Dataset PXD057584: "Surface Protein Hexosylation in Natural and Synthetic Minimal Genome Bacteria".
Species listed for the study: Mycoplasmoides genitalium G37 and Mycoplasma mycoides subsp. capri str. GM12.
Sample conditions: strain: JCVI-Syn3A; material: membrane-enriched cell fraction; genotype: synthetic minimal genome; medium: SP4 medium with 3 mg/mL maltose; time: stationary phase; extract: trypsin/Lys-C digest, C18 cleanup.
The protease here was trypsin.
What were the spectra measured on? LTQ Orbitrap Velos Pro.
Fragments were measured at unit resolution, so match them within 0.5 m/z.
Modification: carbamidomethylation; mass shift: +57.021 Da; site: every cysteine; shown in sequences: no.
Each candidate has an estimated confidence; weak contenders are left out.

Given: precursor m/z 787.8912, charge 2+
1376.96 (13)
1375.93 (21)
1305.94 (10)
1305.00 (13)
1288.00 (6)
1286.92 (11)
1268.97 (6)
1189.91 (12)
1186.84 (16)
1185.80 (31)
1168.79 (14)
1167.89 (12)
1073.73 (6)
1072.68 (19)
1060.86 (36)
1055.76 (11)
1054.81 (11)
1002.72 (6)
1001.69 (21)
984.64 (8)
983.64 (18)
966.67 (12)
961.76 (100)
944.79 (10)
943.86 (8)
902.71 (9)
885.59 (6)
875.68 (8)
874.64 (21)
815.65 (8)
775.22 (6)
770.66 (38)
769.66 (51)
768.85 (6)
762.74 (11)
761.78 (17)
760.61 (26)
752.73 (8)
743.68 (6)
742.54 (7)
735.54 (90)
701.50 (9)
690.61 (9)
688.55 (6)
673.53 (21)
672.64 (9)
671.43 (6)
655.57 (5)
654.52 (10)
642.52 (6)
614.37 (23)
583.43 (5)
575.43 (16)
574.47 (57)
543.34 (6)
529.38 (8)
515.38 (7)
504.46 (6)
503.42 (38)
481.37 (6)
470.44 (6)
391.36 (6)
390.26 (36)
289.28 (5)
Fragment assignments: {"y2": 289.28, "y3": 390.26, "y3 M+1": 391.36, "y9++": 481.37, "y4": 503.42, "y4 M+1": 504.46, "b5": 515.38, "y5": 574.47, "y5 M+1": 575.43, "b6": 614.37, "y6": 673.53, "y13++": 688.55, "b7": 701.50, "y7-H2O": 742.54, "y14++": 752.73, "y7": 760.61, "b8": 815.65, "y8": 874.64, "y8 M+1": 875.68, "b9-NH3": 885.59, "b9": 902.71, "y9-H2O": 943.86, "y9": 961.76, "b10-H2O": 983.64, "b10": 1001.69, "b10 M+1": 1002.72, "y10": 1060.86, "b11": 1072.68, "b11 M+1": 1073.73, "b12-NH3": 1168.79, "b12": 1185.80, "b12 M+1": 1186.84, "y11": 1189.91, "b13-H2O": 1268.97, "b13": 1286.92, "b13 M+1": 1288.00, "y12": 1305.00, "y12 M+1": 1305.94, "y13": 1375.93, "y13 M+1": 1376.96}
Possible identities: {"AQADEVSNSVALTNR": "confident, 99%"}
PTMs: none; Chemical formula: C63H107N21O26; Mass error: -1.1 ppm; Explained intensity: 66%; Bonds covered: 13 of 14; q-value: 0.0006; Observed mass: 1573.768 Da; Residues whose order the peaks leave open: N14-R15